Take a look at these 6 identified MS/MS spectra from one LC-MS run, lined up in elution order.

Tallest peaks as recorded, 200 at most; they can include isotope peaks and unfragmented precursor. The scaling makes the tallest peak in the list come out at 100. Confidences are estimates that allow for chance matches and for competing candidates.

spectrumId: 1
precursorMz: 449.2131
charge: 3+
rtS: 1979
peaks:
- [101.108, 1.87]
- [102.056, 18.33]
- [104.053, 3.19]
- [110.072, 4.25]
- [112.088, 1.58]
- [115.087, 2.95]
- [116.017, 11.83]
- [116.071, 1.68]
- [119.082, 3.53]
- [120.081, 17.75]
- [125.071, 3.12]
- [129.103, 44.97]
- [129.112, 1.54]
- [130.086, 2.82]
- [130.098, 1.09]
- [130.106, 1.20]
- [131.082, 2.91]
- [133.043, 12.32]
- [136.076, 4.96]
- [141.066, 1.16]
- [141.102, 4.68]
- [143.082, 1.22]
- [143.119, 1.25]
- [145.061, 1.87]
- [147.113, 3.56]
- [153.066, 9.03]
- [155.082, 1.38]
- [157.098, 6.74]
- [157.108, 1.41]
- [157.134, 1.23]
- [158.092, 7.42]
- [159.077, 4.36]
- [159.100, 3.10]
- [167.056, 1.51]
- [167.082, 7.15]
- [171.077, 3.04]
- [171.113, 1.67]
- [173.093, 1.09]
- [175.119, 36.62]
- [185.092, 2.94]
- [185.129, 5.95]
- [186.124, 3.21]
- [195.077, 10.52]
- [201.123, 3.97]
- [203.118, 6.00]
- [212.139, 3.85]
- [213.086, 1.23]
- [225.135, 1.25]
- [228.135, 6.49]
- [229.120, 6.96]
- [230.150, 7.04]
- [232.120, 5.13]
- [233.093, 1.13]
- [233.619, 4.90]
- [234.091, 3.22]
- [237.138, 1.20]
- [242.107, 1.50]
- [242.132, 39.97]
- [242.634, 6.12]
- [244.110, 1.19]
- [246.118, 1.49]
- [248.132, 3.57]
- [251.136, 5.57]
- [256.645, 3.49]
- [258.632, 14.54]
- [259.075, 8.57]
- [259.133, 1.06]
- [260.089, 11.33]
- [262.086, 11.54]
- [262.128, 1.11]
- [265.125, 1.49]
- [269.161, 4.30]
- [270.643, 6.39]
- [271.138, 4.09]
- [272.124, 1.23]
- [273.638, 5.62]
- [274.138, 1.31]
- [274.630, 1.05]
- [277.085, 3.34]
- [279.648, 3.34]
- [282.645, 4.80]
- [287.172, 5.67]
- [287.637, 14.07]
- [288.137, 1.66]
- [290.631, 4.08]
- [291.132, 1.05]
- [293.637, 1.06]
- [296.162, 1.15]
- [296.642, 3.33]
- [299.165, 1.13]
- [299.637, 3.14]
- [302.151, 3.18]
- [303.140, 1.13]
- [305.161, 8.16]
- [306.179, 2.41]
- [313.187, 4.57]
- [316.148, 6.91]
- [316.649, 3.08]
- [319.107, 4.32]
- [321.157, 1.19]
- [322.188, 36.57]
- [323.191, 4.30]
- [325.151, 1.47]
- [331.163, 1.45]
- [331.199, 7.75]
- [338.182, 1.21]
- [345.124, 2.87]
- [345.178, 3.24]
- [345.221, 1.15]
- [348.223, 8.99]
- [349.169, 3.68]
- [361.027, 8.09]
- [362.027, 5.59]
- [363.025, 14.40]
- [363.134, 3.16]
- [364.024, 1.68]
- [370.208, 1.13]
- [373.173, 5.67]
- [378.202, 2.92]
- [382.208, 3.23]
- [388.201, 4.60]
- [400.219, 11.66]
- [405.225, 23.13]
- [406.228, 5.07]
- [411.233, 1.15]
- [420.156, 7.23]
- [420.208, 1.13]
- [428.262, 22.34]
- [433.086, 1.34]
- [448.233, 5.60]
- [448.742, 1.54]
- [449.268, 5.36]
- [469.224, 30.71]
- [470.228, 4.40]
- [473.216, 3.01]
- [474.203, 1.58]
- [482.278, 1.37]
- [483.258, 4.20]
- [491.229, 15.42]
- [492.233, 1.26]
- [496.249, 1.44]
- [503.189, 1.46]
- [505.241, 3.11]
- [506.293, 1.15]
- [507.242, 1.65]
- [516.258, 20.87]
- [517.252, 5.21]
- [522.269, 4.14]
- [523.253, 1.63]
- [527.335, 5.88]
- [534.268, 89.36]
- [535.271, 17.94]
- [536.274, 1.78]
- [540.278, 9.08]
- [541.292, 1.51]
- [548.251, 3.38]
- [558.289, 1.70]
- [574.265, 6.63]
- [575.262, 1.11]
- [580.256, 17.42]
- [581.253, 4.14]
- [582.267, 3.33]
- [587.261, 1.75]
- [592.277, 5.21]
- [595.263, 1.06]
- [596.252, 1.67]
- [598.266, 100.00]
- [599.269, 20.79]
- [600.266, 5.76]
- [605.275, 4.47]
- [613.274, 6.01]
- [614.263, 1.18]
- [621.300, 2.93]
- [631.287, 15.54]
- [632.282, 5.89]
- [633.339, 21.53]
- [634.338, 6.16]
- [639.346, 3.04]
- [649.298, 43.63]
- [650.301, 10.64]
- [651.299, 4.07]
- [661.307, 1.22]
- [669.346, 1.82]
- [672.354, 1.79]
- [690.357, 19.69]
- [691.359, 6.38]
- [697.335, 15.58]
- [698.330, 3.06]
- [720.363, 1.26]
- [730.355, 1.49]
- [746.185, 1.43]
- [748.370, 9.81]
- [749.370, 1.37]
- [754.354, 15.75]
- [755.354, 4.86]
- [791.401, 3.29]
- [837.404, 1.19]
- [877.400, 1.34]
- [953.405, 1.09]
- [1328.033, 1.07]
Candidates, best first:
1. KTTC(cam)TGVEM(ox)FR (confidence 99%)
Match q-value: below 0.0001
From protein: Elongation factor Tu (tuf1, A1B002)
Residues: 250-260
Fragment ions: 101.108 is a1, 102.056 is imm(E), 104.053 is imm(M), 112.088 is imm(R-NH3), 120.081 is imm(F), 129.112 is imm(R), 131.082 is int TG-CO, 133.043 is imm(C(cam)), 141.066 is int TG-H2O, 157.098 is b3-H2O 2+, 157.108 is y1-H2O, 158.092 is y1-NH3, 159.077 is int TG, 175.119 is y1, 201.123 is int VE-CO, 212.139 is b2-H2O, 229.120 is int VE, 230.150 is b2, 234.091 is int TC(cam)-CO, 246.118 is b4 2+, 259.075 is int EM(ox)-H2O, 262.086 is int TC(cam), 277.085 is int EM(ox), 287.637 is b5-H2O 2+, 288.137 is b5-H2O 2+ isotope, 290.631 is y4-H2O 2+, 291.132 is y4-H2O 2+ isotope, 296.642 is b5 2+, 299.637 is y4 2+, 305.161 is y2-NH3, 313.187 is b3-H2O, 316.148 is b6-H2O 2+, 316.649 is b6-H2O 2+ isotope, 319.107 is int C(cam)TG, 322.188 is y2, 323.191 is y2 isotope, 325.151 is b6 2+, 331.199 is b3, 345.124 is int TTC(cam)-H2O, 349.169 is y5 2+, 363.134 is int TTC(cam), 405.225 is y3-CH4SO, 406.228 is y3-CH4SO isotope, 420.156 is int TC(cam)TG, 469.224 is y3, 470.228 is y3 isotope, 473.216 is b4-H2O, 474.203 is b4-NH3, 491.229 is b4, 492.233 is b4 isotope, 534.268 is y4-CH4SO, 535.271 is y4-CH4SO isotope, 536.274 is y4-CH4SO 2nd isotope, 574.265 is b5-H2O, 580.256 is y4-H2O, 592.277 is b5, 598.266 is y4, 599.269 is y4 isotope, 621.300 is a6, 631.287 is b6-H2O, 633.339 is y5-CH4SO, 634.338 is y5-CH4SO isotope, 649.298 is b6, 650.301 is b6 isotope, 651.299 is b6 2nd isotope, 690.357 is y6-CH4SO, 691.359 is y6-CH4SO isotope, 697.335 is y5, 730.355 is b7-H2O, 748.370 is b7, 749.370 is b7 isotope, 754.354 is y6, 755.354 is y6 isotope, 791.401 is y7-CH4SO

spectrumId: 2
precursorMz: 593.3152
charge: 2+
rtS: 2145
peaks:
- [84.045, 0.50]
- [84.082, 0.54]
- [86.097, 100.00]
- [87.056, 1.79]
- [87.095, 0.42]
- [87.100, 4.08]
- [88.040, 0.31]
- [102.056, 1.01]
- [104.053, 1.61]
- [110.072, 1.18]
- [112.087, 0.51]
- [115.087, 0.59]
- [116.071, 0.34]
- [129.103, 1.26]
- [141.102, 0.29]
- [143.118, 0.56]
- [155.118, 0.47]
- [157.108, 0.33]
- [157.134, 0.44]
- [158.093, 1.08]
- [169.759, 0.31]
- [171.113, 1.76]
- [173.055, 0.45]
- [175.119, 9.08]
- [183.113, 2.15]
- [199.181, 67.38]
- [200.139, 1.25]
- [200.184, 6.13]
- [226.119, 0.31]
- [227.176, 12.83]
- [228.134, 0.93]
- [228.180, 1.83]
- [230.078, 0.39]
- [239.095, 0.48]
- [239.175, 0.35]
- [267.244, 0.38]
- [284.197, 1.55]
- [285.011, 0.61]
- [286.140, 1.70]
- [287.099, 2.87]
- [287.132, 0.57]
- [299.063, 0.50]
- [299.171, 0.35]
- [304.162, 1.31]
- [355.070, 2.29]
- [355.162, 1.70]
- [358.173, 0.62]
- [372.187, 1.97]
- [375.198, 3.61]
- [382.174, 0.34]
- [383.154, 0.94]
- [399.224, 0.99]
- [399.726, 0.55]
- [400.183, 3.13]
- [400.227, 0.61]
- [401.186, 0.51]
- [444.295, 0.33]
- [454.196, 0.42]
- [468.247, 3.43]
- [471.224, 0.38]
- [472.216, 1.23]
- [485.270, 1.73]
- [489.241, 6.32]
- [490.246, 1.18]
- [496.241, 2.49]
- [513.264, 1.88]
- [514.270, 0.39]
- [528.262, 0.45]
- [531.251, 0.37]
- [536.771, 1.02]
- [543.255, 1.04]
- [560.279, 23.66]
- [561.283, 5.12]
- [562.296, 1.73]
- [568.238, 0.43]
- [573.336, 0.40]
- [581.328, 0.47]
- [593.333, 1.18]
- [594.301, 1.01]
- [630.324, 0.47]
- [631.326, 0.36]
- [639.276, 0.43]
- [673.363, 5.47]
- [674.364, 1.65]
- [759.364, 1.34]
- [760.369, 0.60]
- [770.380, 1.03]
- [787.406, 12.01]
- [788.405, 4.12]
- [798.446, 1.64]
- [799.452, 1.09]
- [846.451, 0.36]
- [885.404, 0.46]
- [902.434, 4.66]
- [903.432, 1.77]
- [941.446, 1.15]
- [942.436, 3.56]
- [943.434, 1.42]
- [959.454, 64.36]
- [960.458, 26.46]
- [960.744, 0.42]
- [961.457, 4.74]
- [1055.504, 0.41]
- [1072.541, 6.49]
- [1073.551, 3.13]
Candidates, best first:
1. IIGDNIANAER (confidence 99%)
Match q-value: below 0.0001
From protein: Restriction endonuclease (Pden_3839, A1B8R1)
Residues: 124-134
Fragment ions: 84.045 is imm(E-H2O), 86.097 is imm(L/I), 87.056 is imm(N), 87.100 is imm(L/I) isotope, 88.040 is imm(D), 102.056 is imm(E), 112.087 is imm(R-NH3), 143.118 is int IG-CO, 157.108 is y1-H2O, 158.093 is y1-NH3, 171.113 is int IG, 173.055 is int GD, 175.119 is y1, 199.181 is a2, 200.139 is int NI-CO, 200.184 is a2 isotope, 227.176 is b2, 228.134 is int NI, 228.180 is b2 isotope, 230.078 is int DN, 284.197 is b3, 286.140 is int IGD, 287.099 is int GDN, 287.132 is y2-NH3, 299.171 is int NIA, 304.162 is y2, 358.173 is y3-NH3, 375.198 is y3, 399.224 is b4, 400.183 is int IGDN, 401.186 is int IGDN isotope, 472.216 is y4-NH3, 485.270 is a5, 489.241 is y4, 490.246 is y4 isotope, 496.241 is b5-NH3, 513.264 is b5, 514.270 is b5 isotope, 528.262 is y10-NH3 2+, 536.771 is y10 2+, 543.255 is y5-NH3, 560.279 is y5, 561.283 is y5 isotope, 673.363 is y6, 674.364 is y6 isotope, 770.380 is y7-NH3, 787.406 is y7, 788.405 is y7 isotope, 885.404 is y8-NH3, 902.434 is y8, 903.432 is y8 isotope, 941.446 is y9-H2O, 942.436 is y9-NH3, 943.434 is y9-NH3 isotope, 959.454 is y9, 960.458 is y9 isotope, 961.457 is y9 2nd isotope, 1055.504 is y10-NH3, 1072.541 is y10, 1073.551 is y10 isotope

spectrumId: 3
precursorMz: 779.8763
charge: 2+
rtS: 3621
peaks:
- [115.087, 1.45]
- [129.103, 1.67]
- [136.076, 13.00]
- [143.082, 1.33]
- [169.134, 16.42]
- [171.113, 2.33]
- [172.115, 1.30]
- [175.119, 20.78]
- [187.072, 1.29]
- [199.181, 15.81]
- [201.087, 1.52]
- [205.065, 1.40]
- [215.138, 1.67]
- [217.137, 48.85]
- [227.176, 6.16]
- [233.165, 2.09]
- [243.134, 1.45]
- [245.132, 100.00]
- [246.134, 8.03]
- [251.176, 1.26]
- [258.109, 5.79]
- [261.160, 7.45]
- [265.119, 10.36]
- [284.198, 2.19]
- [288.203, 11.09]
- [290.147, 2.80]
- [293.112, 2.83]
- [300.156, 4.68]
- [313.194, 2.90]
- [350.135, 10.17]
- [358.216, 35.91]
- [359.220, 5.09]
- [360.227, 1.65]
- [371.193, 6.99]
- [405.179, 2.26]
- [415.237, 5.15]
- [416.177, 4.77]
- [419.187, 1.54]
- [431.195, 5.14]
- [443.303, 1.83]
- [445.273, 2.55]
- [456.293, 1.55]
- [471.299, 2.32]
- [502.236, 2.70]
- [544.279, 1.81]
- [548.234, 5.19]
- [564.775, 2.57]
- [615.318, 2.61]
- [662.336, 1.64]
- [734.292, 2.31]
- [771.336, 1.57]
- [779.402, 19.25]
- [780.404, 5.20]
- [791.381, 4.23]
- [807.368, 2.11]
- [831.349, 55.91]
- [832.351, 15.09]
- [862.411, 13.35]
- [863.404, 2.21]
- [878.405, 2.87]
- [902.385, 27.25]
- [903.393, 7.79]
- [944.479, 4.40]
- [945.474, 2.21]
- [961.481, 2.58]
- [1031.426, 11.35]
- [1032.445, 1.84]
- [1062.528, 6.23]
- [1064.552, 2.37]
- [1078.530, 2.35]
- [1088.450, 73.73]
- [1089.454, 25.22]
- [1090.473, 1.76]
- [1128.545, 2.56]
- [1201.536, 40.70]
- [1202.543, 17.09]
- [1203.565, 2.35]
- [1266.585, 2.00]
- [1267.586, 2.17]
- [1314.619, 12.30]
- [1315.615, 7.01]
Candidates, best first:
1. IMIIGEAPGEEEDR (confidence 99%)
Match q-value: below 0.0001
From protein: Type-4 uracil-DNA glycosylase (Pden_0438, A1AZ58)
Residues: 121-134
Fragment ions: 171.113 is int IG, 175.119 is y1, 187.072 is int GE, 199.181 is int II-CO, 201.087 is int EA, 217.137 is a2, 227.176 is int II, 245.132 is b2, 246.134 is b2 isotope, 258.109 is int GEA, 284.198 is int IIG, 290.147 is y2, 300.156 is int IGE, 358.216 is b3, 359.220 is b3 isotope, 371.193 is int IGEA, 415.237 is int MIIG, 416.177 is y7 2+, 419.187 is y3, 443.303 is a4, 471.299 is b4, 548.234 is y4, 734.292 is y6, 831.349 is y7, 832.351 is y7 isotope, 902.385 is y8, 903.393 is y8 isotope, 1031.426 is y9, 1088.450 is y10, 1089.454 is y10 isotope, 1201.536 is y11, 1202.543 is y11 isotope, 1314.619 is y12, 1315.615 is y12 isotope
Another precursor seems to contribute: YEGM(ox)TVAEMQDLR [z=2] - 288.203 is y2, 293.112 is b2, 350.135 is b3, 862.411 is y7, 961.481 is y8, 1062.528 is y9, 1266.585 is y11

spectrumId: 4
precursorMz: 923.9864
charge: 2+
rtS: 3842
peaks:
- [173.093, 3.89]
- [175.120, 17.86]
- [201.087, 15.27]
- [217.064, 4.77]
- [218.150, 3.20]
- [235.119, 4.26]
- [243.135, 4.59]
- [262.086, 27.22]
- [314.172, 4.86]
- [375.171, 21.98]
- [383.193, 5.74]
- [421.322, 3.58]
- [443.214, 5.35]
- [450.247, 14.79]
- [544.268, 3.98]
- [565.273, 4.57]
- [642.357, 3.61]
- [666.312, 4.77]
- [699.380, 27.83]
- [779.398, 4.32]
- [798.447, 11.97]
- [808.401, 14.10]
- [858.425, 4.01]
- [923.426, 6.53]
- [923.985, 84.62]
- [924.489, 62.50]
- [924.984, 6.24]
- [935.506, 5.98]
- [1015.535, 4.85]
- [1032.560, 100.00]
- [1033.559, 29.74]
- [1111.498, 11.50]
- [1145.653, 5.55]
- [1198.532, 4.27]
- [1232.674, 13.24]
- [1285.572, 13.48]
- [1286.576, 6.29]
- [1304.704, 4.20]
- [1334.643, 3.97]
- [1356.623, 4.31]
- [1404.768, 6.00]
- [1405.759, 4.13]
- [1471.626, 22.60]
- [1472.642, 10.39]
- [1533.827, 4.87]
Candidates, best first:
1. AEIETASLPHVGPAAIDR (confidence 99%)
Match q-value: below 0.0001
From protein: ADP-ribose pyrophosphatase (Pden_3860, A1B8T2)
Residues: 138-155
Fragment ions: 173.093 is a2, 175.120 is y1, 201.087 is b2, 235.119 is int PH, 243.135 is int EI, 314.172 is b3, 443.214 is b4, 544.268 is b5, 642.357 is y6, 699.380 is y7, 798.447 is y8, 923.985 is p 2+, 924.489 is p 2+ isotope, 924.984 is p 2+ 2nd isotope, 935.506 is y9, 1015.535 is y10-NH3, 1032.560 is y10, 1033.559 is y10 isotope, 1145.653 is y11, 1232.674 is y12, 1404.768 is y14, 1405.759 is y14 isotope
Another precursor seems to contribute: M(ox)NIDASSSTDSGVDFGAR [z=2] - 262.086 is b2, 375.171 is b3, 450.247 is y4, 565.273 is y5, 808.401 is y8, 923.426 is y9, 1111.498 is y11, 1198.532 is y12, 1285.572 is y13, 1471.626 is y15

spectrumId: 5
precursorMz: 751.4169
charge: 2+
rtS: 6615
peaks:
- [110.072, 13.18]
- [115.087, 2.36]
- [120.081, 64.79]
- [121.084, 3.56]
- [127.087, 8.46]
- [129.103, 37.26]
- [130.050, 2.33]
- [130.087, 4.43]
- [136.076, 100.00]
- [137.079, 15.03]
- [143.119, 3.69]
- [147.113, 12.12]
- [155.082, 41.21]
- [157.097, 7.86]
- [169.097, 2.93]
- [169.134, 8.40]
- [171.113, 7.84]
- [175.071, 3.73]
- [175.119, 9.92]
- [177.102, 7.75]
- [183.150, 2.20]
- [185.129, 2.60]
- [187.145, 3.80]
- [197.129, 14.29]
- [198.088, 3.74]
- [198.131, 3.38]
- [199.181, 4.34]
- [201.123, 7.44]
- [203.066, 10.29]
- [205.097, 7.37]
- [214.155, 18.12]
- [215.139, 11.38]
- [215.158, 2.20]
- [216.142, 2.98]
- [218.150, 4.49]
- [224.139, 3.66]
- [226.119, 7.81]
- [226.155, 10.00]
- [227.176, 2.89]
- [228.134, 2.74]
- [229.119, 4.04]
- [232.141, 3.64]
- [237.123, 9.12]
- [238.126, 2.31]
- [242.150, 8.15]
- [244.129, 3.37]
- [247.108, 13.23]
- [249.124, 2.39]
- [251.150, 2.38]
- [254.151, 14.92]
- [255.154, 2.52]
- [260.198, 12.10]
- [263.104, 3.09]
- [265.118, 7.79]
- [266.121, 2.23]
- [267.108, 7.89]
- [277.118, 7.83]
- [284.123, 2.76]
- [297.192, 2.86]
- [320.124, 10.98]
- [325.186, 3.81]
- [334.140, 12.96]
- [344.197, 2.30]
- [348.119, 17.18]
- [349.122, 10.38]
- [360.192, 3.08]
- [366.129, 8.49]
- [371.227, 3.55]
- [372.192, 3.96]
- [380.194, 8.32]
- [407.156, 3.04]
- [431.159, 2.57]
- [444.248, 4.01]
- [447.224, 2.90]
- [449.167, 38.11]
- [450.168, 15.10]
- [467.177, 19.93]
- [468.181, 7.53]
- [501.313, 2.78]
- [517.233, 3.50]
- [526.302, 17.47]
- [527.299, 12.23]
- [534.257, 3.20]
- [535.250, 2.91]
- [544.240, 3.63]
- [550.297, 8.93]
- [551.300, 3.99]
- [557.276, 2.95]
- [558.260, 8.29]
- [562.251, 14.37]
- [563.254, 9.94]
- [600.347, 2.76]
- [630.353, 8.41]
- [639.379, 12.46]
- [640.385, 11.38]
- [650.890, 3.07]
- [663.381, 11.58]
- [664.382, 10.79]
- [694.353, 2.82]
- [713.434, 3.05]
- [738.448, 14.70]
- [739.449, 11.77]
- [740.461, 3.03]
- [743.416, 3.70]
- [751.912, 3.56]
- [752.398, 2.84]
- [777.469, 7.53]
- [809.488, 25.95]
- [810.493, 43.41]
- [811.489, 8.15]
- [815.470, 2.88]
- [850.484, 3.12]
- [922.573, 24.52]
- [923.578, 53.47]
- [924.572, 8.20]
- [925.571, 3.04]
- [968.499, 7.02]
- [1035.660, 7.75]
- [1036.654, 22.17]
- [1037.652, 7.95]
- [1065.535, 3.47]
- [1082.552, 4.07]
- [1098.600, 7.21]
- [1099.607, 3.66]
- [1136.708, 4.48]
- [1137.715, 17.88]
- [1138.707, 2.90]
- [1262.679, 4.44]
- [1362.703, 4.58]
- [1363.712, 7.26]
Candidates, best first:
1. DSYTLLAVLHELK (confidence 99%)
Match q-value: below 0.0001
From protein: tRNA-cytidine(32) 2-sulfurtransferase (ttcA, A1B0E2)
Residues: 65-77
Fragment ions: 110.072 is imm(H), 129.103 is y1-H2O, 130.087 is y1-NH3, 136.076 is imm(Y), 137.079 is imm(Y) isotope, 147.113 is y1, 175.071 is a2, 203.066 is b2, 260.198 is y2, 348.119 is b3-H2O, 366.129 is b3, 371.227 is y3-H2O, 380.194 is int LHE, 449.167 is b4-H2O, 450.168 is b4-H2O isotope, 467.177 is b4, 468.181 is b4 isotope, 526.302 is y4, 562.251 is b5-H2O, 563.254 is b5-H2O isotope, 639.379 is y5, 738.448 is y6, 739.449 is y6 isotope, 809.488 is y7, 922.573 is y8, 1035.660 is y9, 1136.708 is y10

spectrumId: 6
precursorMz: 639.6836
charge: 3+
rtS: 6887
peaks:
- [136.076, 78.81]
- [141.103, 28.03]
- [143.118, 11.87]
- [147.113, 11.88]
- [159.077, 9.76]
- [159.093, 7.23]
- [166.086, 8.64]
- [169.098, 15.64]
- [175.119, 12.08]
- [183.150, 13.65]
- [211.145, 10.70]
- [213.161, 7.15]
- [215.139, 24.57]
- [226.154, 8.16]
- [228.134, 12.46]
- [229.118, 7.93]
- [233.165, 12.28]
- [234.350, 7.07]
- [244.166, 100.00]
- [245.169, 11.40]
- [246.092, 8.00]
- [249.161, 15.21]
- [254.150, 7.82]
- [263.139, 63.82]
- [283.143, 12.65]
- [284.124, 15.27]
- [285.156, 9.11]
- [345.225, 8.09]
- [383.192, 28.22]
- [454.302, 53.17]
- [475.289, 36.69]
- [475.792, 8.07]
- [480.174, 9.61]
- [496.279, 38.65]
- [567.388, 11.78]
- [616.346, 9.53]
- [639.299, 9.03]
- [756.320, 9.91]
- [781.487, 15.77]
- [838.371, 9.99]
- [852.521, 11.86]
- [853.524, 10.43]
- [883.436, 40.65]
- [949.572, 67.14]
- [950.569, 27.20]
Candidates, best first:
1. YINSYDVLPADVLPIPK (confidence 99%)
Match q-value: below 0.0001
From protein: PTS system fructose subfamily IIA component (Pden_2849, A1B5Y9)
Residues: 121-137
Fragment ions: 136.076 is imm(Y), 141.103 is int PA-CO, 147.113 is y1, 169.098 is int PA, 183.150 is int LP-CO, 211.145 is int LP, 213.161 is int VL, 226.154 is y2-H2O, 228.134 is int IN, 244.166 is y2, 245.169 is y2 isotope, 249.161 is a2, 284.124 is int PAD, 383.192 is int PADV, 454.302 is y4, 475.289 is y9 2+, 475.792 is y9 2+ isotope, 480.174 is int NSYD, 496.279 is int PADVL, 567.388 is y5, 756.320 is b6, 781.487 is y7, 838.371 is b7-NH3, 852.521 is y8, 853.524 is y8 isotope, 949.572 is y9, 950.569 is y9 isotope

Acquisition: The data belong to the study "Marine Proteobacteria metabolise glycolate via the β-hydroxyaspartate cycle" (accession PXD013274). Biological source: Paracoccus denitrificans PD1222. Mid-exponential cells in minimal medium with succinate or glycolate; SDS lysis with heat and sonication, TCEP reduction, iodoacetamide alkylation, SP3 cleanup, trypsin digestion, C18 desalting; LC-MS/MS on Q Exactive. Experimental condition: strain: PD1222; material: cells; time: mid-exponential phase; extract: SDS lysate, tryptic peptides (SP3). enzyme=trypsin. Measurements were performed with Q Exactive as the instrument.